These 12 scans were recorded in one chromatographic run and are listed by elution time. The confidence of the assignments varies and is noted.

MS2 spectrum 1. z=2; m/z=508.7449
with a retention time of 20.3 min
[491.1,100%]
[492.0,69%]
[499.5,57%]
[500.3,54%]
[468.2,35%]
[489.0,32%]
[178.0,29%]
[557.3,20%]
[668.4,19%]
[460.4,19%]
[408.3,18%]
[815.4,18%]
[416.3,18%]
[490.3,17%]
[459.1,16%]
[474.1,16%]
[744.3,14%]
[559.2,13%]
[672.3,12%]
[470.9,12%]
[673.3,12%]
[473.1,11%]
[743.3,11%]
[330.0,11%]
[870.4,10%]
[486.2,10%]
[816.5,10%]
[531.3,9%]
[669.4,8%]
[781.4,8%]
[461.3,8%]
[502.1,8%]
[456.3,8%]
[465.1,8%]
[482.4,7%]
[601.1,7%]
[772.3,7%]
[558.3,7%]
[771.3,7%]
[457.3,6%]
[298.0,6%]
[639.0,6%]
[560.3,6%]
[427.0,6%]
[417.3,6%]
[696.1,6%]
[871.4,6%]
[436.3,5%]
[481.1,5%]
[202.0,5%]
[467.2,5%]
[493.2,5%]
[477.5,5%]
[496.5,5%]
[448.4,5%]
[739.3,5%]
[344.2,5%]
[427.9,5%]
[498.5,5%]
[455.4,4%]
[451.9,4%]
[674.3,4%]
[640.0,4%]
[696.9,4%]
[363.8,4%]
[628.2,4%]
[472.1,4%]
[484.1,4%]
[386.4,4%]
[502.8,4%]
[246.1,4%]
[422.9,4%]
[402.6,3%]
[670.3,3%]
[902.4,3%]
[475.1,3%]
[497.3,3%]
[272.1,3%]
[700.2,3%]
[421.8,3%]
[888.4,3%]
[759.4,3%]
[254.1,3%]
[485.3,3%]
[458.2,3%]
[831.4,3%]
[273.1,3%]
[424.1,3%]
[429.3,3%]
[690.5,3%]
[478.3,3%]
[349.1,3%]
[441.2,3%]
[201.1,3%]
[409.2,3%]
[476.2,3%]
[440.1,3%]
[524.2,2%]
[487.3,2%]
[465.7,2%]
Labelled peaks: 557.3 y5+, 672.3 y6+ +D, 743.3 y7+ +A, 344.2 b4+, 459.1 b5+ +D, 441.2 b5-H2O+, 499.5 p-H2O++, 558.3 y5+ M+1
Top hit: SGQADPDGLR picked at isotope +1 - likely, 75%

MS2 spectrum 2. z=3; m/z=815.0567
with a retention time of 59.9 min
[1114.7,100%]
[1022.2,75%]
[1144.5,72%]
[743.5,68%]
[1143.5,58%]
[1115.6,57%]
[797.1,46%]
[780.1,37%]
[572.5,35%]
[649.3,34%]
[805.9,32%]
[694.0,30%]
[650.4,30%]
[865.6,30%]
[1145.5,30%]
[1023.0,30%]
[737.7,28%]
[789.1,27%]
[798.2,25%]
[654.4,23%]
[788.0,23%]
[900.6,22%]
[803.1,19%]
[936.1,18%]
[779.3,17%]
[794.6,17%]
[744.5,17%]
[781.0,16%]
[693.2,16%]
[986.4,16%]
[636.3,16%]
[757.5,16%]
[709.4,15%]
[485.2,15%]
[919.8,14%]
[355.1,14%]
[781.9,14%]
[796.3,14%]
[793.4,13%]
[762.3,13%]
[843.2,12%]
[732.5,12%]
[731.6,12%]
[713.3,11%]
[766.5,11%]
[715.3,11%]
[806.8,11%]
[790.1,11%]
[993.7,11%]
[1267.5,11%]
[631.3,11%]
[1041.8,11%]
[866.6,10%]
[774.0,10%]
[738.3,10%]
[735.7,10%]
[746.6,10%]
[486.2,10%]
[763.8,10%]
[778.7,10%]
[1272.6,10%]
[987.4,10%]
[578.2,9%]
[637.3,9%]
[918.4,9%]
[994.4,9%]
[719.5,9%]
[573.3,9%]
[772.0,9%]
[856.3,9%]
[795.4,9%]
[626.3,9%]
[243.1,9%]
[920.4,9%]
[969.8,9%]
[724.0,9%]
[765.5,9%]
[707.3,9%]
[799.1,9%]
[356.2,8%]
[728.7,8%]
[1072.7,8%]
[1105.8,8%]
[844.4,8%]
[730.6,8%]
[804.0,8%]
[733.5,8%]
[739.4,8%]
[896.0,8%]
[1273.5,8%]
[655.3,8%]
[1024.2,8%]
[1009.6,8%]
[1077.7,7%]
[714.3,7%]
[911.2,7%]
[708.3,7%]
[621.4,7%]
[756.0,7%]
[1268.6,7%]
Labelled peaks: 730.6 y7+, 1072.7 y10+ +NDI, 719.5 y13++ +EHV, 843.2 y15++ +C(+57.02)S, 900.6 y16++ +D, 936.1 y17++ +A, 993.7 y18++ +D, 1022.2 y19++ +G, 1114.7 y21++ +GQ, 918.4 b9+, 636.3 b12++ +SEH, 626.3 b7-NH3+
Top hit: TLGQGDADC(+57.02)SEHVNDILAQVATK picked at isotope +1 - near certain, 99%
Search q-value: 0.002

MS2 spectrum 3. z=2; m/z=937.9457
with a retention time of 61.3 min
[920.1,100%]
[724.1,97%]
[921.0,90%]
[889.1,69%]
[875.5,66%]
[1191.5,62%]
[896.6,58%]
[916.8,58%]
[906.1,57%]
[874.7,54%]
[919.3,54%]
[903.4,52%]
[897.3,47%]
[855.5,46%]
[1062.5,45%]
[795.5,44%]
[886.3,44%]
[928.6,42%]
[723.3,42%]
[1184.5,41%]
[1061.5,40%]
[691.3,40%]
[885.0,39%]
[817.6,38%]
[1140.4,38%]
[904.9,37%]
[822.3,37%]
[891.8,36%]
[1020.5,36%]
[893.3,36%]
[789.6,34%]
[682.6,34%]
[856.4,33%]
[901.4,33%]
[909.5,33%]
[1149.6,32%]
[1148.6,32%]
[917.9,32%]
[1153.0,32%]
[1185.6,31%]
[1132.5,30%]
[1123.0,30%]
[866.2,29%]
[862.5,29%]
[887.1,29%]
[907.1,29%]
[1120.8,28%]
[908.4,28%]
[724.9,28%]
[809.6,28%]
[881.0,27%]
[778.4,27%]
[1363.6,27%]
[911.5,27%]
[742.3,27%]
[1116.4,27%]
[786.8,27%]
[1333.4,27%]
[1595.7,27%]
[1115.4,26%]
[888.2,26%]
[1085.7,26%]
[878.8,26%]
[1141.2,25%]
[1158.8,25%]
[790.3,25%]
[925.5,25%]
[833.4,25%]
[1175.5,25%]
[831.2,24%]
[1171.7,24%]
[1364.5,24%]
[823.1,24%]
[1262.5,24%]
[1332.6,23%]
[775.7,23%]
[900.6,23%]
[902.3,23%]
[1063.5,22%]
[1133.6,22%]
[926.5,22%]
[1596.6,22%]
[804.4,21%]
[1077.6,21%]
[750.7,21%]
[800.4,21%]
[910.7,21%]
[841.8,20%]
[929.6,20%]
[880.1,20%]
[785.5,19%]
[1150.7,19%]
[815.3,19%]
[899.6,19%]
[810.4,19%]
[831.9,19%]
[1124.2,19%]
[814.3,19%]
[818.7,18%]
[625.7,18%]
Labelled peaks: 691.3 y6+, 790.3 y7+ +V, 919.3 y8+ +E, 1020.5 y9+ +T, 1262.5 y11+ +EL, 1333.4 y12+ +A, 742.3 b7+, 855.5 b8+ +L, 1085.7 b10+ +TE, 1184.5 b11+ +V, 1185.6 b11+ M+1
Top hit: LGELEAELTEVNAN(+0.98)DEK - toss-up, 50% or LGELEAELTEVN(+0.98)ANDEK - toss-up, 45%
Too few site-determining ions to place the modification firmly.

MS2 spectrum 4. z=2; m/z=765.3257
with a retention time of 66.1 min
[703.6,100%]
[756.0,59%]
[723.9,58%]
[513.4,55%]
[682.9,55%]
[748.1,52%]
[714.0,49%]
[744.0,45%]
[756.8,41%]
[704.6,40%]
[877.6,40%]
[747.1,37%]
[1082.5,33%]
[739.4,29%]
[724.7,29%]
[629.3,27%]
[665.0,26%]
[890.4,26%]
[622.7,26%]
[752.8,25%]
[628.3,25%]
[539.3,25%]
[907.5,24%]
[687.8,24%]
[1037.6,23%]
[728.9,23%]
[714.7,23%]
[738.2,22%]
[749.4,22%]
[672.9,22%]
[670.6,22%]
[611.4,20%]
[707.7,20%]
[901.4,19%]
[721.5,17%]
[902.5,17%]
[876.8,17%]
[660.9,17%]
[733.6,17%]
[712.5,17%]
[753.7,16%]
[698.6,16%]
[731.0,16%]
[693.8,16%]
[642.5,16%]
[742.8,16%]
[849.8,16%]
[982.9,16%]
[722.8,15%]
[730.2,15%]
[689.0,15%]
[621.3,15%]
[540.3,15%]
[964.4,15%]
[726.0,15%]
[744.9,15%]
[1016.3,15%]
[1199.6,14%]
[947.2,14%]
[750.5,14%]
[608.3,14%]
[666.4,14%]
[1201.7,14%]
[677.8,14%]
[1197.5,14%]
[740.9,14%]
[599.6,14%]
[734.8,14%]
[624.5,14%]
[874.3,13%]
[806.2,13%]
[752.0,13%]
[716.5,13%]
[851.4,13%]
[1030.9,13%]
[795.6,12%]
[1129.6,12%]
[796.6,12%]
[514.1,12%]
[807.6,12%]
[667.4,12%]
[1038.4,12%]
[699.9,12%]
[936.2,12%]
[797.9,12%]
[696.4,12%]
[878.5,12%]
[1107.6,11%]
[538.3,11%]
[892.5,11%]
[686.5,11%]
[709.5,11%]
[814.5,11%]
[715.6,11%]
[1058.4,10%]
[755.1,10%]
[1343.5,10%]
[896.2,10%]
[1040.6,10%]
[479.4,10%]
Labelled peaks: 513.4 y5+, 628.3 y6+ +D, 890.4 y8+ +MM, 1037.6 y9+ +F, 1197.5 y10+ +C(+57.02), 901.4 b7+, 1016.3 b8+ +D, 621.3 b5-H2O+, 756.0 p-H2O++, 1038.4 y9+ M+1
Top hit: EAMC(+57.02)FMMDPALGR picked at isotope +1 - likely, 70%

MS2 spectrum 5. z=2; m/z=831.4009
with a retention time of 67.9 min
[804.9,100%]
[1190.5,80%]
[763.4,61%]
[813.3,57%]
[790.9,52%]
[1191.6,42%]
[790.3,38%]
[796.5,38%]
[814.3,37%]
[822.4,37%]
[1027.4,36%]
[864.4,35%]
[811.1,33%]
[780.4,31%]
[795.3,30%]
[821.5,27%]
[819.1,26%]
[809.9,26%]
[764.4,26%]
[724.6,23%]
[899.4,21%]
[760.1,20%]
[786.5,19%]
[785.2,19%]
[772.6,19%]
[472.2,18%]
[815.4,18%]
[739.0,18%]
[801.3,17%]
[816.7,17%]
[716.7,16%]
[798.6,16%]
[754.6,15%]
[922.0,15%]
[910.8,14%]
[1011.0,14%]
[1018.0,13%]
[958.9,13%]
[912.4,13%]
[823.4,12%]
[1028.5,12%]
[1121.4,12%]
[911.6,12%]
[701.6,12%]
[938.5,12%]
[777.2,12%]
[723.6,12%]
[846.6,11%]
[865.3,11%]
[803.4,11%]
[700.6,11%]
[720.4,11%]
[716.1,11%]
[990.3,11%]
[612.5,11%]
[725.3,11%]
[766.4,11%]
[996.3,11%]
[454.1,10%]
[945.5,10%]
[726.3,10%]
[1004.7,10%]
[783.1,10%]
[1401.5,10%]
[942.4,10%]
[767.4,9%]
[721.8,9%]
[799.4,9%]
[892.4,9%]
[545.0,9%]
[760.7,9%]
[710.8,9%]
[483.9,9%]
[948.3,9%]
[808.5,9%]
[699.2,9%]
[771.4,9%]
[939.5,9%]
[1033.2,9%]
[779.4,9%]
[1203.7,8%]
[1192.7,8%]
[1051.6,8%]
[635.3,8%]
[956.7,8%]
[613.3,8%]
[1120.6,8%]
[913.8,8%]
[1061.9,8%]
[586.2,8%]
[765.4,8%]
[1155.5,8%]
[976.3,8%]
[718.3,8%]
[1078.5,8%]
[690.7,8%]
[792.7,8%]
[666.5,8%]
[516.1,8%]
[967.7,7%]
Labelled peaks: 666.5 y5+, 763.4 y6+ +P, 864.4 y7+ +T, 1027.4 y8+ +Y, 1190.5 y9+ +Y, 472.2 b5+, 635.3 b6+ +Y, 899.4 b8+ +YT, 822.4 p-H2O++, 764.4 y6+ M+1, 865.3 y7+ M+1, 1028.5 y8+ M+1, 1191.6 y9+ M+1
Top hit: TDVGVYYTPAC(+57.02)IFR - near certain, 99%
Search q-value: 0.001

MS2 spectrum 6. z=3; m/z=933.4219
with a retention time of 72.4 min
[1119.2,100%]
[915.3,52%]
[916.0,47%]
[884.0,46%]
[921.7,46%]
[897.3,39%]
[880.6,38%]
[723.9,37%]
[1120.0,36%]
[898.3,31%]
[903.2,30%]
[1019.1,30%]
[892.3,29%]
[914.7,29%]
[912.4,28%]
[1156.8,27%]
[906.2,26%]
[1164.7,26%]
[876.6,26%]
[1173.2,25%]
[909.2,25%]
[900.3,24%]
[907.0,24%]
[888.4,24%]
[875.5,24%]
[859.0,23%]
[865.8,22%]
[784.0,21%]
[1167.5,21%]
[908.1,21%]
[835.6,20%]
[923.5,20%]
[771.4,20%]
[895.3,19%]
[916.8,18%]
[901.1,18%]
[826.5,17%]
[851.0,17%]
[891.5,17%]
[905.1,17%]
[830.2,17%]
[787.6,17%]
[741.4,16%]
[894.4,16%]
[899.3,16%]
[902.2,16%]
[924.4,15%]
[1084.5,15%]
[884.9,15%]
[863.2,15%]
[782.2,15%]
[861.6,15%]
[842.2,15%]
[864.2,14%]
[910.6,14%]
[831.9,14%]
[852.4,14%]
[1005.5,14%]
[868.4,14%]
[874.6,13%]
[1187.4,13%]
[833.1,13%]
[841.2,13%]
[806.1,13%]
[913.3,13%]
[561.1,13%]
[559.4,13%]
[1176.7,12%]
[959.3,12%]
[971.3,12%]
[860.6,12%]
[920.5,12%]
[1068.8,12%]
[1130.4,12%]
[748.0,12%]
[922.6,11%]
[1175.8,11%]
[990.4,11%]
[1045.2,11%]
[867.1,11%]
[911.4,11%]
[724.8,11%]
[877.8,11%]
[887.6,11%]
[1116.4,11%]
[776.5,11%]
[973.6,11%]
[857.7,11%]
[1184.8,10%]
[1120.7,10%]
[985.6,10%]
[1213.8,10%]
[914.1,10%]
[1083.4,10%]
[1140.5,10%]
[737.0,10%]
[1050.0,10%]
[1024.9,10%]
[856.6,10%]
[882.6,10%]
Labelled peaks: 559.4 y5+, 771.4 y7+ +PD, 1005.5 y9+ +FS, 1019.1 y17++, 1119.2 y19++ +AE, 1175.8 y20++ +I, 1116.4 b10+, 897.3 b15++
Top hit: SDMNIAENIQDNHYFFSPDSPLSR picked at isotope +1 - near certain, 99%
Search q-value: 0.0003

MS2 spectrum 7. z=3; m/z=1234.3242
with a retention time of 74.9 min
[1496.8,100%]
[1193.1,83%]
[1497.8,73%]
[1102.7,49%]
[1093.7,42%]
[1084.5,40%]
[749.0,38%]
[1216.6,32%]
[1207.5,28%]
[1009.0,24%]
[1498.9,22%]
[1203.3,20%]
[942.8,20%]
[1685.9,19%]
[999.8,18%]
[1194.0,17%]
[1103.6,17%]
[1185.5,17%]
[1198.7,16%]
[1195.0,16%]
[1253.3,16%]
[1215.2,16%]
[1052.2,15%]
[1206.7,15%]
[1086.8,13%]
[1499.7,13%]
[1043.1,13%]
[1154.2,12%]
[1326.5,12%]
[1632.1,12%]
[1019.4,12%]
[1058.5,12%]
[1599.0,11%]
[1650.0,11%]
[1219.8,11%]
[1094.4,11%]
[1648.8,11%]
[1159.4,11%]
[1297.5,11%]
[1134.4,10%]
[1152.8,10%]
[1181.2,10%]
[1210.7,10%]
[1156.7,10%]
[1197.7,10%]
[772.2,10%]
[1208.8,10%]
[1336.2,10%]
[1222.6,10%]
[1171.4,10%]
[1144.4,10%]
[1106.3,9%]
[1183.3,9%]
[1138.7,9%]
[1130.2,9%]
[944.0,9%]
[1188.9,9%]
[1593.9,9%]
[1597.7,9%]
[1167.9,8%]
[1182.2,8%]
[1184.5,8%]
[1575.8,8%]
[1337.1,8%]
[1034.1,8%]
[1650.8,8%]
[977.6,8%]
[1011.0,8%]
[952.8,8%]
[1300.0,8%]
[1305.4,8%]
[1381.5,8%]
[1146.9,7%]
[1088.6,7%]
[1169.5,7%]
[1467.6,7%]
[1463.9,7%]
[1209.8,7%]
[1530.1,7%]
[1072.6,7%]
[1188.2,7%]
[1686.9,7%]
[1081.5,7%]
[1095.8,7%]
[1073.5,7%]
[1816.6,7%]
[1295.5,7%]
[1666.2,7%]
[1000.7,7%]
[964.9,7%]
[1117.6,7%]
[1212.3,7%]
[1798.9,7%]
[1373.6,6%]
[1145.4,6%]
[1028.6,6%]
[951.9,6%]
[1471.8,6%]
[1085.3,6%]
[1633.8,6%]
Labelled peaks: 1496.8 y15+, 749.0 y15++, 1597.7 y16+ +T, 1072.6 b10+, 951.9 b19++, 1009.0 b20++ +I, 1052.2 b21++ +S, 1463.9 b30++, 1084.5 y11-H2O+, 1185.5 y12-H2O+, 1685.9 b17-NH3+, 1043.1 b21-H2O++, 1093.7 b22-H2O++, 1216.6 a12+, 1102.7 y11+ or b22++, 1085.3 y11-H2O+ M+1, 1497.8 y15+ M+1, 1686.9 b17-NH3+ M+1
Top hit: RPVVLADGTYATQSAATEAISTPPVTAGSLASTLNLR picked at isotope +1 - very likely, 85%
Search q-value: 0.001

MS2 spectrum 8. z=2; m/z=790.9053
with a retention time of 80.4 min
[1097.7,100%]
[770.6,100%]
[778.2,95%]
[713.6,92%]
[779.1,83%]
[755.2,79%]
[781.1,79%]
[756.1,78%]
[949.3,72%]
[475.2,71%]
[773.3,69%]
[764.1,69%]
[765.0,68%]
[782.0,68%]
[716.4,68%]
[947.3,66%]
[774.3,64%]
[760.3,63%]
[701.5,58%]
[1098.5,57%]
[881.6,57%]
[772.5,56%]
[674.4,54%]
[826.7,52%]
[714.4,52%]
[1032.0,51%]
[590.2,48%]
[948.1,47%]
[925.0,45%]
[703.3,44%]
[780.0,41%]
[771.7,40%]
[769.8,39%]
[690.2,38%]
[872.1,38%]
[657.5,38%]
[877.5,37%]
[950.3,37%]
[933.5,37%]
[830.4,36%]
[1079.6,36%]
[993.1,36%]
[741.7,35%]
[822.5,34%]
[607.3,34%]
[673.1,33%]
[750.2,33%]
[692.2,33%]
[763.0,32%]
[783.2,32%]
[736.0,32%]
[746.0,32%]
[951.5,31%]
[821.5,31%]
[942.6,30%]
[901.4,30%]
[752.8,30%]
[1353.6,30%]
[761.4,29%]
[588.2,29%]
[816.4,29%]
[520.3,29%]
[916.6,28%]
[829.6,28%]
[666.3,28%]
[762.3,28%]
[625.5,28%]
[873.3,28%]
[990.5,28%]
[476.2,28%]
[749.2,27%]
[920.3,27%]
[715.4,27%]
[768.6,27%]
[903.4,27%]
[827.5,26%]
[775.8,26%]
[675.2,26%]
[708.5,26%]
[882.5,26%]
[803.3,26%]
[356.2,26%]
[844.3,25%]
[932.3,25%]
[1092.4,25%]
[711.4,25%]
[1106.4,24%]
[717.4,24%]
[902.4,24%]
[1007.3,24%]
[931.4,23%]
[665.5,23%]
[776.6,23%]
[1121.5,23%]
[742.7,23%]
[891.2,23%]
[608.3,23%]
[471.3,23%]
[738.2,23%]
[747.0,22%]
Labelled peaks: 475.2 y4+, 590.2 y5+ +D, 703.3 y6+ +L, 816.4 y7+ +I, 931.4 y8+ +D, 1353.6 y11+ +DFC(+57.02), 877.5 b7+, 990.5 b8+ +L, 471.3 b4-H2O+, 476.2 y4+ M+1
Top hit: LLDFC(+57.02)DILDVQTK picked at isotope +1 - toss-up, 60%

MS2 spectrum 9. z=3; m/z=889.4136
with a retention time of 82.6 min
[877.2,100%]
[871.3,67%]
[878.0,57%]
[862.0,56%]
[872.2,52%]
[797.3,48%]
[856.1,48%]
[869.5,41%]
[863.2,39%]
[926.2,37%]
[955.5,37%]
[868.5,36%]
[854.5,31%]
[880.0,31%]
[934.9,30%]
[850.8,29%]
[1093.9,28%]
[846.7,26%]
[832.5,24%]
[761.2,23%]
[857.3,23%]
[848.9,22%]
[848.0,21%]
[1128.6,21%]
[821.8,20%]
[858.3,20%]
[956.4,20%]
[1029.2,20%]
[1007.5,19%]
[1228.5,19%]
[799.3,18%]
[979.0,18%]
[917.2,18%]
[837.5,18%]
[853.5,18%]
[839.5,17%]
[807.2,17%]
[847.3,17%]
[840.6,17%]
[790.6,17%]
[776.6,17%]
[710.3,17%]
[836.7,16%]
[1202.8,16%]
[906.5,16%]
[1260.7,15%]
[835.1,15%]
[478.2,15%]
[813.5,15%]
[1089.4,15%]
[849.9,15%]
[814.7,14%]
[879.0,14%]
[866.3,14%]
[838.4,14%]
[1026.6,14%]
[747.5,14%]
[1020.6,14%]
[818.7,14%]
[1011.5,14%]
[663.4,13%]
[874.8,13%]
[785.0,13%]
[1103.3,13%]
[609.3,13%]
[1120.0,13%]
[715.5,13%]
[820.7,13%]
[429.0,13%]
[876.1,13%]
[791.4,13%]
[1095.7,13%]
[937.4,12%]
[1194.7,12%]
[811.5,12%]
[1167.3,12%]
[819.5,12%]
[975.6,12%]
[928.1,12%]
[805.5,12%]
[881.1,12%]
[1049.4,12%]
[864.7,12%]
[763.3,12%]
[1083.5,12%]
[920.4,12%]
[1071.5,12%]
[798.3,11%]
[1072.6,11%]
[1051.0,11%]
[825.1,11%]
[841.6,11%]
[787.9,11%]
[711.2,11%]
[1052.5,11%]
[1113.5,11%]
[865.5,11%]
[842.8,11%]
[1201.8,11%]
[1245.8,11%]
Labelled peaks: 609.3 y5+, 710.3 y6+ +T, 797.3 y7+ +S, 868.5 y8+ +A, 955.5 y9+ +S, 1026.6 y10+ +A, 1113.5 y11+ +S, 1228.5 y12+ +D, 820.7 b14++, 856.1 b15++ +A, 934.9 b17++ +SA, 1029.2 b19++ +ST, 1167.3 b21++ +FE, 926.2 b17-H2O++, 798.3 y7+ M+1, 956.4 y9+ M+1
Top hit: YYDEAHAIVYVIDSASASTFEDAK picked at isotope +1 - very likely, 90%
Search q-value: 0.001

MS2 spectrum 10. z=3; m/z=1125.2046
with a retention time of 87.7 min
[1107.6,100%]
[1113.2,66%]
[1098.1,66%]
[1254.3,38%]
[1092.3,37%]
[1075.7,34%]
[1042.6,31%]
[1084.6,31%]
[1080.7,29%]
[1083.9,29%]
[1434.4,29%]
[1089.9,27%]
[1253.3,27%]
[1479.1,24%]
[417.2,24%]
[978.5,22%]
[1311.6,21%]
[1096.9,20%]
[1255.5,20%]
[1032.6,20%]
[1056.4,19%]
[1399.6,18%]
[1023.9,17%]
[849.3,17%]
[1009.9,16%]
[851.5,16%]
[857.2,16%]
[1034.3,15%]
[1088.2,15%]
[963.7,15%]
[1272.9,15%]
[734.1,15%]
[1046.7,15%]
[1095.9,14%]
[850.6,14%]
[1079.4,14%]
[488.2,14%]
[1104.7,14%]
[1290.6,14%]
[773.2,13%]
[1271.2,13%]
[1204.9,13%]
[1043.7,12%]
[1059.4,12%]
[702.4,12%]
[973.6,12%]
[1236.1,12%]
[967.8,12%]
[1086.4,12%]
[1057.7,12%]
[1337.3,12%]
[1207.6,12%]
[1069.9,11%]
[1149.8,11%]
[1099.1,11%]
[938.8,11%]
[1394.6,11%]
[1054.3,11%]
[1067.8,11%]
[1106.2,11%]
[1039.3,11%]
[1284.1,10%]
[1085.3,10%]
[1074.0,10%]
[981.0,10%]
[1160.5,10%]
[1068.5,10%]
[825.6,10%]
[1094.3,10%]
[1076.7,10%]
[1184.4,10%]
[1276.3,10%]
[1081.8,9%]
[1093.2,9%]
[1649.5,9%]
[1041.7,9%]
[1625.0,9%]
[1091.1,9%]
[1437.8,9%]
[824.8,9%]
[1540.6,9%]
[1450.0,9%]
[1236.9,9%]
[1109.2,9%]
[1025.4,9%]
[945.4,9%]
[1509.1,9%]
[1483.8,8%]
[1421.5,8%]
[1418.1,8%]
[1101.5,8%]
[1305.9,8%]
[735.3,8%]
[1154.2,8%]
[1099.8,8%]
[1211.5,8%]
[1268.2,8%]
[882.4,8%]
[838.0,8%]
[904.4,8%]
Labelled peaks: 417.2 y3+ +NQR, 488.2 y4+ +A, 702.4 y6+ +TI, 904.4 y8+ +MA, 1032.6 y10+ +GA, 1160.5 y12+ +GA, 945.4 y19++, 981.0 y20++ +A, 1272.9 y25++, 1057.7 b9+, 1483.8 b13+, 1042.6 b19++, 1098.1 b20-H2O++
Top hit: VVEMQEIIDQQVAEEAAEAEGAGAMATIANQR picked at isotope +1 - very likely, 90%
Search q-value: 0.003

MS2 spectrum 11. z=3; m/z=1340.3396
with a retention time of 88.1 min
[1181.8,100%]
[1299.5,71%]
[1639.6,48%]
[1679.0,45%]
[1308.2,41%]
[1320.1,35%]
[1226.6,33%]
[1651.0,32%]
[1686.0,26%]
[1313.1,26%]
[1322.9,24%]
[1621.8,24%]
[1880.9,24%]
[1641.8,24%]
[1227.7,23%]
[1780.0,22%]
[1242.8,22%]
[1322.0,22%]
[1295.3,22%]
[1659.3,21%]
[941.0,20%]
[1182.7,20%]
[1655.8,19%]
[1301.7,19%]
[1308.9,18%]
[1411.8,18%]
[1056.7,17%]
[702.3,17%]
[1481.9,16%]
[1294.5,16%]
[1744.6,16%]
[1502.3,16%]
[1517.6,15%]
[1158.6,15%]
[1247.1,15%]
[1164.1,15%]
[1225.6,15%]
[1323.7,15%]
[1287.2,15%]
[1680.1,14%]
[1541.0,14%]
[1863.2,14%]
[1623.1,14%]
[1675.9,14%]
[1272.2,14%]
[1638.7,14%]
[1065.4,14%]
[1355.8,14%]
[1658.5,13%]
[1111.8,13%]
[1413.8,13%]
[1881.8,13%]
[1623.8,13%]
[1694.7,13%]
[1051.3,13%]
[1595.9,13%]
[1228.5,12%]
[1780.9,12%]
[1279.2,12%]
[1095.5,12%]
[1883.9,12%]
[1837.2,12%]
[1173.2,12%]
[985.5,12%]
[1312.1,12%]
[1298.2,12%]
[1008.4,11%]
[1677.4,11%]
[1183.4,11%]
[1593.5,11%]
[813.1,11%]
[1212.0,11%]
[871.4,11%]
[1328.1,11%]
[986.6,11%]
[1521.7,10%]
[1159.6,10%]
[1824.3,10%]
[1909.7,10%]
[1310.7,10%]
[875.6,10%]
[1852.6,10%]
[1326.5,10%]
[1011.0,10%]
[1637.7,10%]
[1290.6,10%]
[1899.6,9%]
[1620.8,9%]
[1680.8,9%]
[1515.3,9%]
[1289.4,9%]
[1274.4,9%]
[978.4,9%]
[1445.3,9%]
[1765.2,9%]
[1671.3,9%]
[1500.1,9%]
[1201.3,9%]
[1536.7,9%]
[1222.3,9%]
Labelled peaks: 871.4 y9+, 985.5 y10+ +N, 1056.7 y11+ +A, 1226.6 y13+ +GI, 1411.8 y15+ +GQ, 1621.8 y17+ +PL, 1679.0 y18+ +G, 1880.9 y20+ +TT, 941.0 y20++, 1181.8 y25++, 1686.0 y34++, 1655.8 b15+, 1247.1 b24++, 1637.7 b15-H2O+ or y33++, 1780.0 y19+ or y36++, 1227.7 y13+ M+1, 1680.1 y18+ M+1, 1881.8 y20+ M+1
Top hit: QWGSSTPGHPENFETPGVEVTTGPLGQGIANAVGLALAEK picked at isotope +2 - likely, 80% or QWGSSTPGHPEN(+0.98)FETPGVEVTTGPLGQGIANAVGLALAEK picked at isotope +1 - long shot, 5%
Either deamidation, or the instrument picked a heavier isotope.

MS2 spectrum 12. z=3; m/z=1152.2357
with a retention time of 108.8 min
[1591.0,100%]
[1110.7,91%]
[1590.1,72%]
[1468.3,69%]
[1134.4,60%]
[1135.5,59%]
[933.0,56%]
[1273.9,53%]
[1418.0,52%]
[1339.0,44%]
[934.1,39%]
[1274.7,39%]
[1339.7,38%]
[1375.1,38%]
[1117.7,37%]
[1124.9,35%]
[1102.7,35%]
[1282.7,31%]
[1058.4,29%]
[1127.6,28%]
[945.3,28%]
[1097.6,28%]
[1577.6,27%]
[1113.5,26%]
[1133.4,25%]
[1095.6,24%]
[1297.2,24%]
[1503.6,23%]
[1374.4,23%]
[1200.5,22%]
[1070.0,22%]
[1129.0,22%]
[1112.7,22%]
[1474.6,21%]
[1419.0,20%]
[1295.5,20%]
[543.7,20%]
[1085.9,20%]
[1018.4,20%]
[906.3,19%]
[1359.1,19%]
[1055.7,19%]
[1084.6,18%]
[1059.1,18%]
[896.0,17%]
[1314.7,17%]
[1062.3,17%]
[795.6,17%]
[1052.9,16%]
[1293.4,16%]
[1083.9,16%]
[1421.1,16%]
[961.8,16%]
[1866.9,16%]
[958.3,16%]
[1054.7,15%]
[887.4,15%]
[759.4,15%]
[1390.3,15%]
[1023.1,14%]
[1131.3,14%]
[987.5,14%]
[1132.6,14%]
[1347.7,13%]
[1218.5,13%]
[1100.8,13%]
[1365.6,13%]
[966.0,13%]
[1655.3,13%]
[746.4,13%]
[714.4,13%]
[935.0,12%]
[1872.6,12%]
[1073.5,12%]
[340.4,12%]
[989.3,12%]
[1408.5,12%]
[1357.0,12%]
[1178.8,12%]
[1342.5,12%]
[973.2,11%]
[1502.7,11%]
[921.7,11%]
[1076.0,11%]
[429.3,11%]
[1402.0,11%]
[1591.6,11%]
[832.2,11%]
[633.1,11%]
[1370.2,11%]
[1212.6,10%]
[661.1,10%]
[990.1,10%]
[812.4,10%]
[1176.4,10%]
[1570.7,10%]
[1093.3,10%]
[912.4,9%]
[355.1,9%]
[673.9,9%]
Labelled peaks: 355.1 y3+ +HAK, 812.4 y7+, 1117.7 y20++, 1218.5 y22++ +EA, 1282.7 y23++ +Q(+0.98), 1339.0 y24++ +L, 1375.1 y25++ +A, 1418.0 y26++ +S, 1503.6 y28++ +AV, 1590.1 y30++ +SS, 1866.9 b18+, 1655.3 b31++, 1570.7 y14-H2O+, 1132.6 b11-NH3+, 1474.6 b15-NH3+
Top hit: FQSSAVSALQ(+0.98)EAAEAYLVGLFEDTNLC(+57.02)AIHAK - likely, 65% or FQ(+0.98)SSAVSALQEAAEAYLVGLFEDTNLC(+57.02)AIHAK - long shot, 5%
Too few site-determining ions to place the modification firmly.

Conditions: Cleavage enzyme: trypsin. MS2 fragmentation method: CID. Fragment m/z values are accurate only to about 0.5.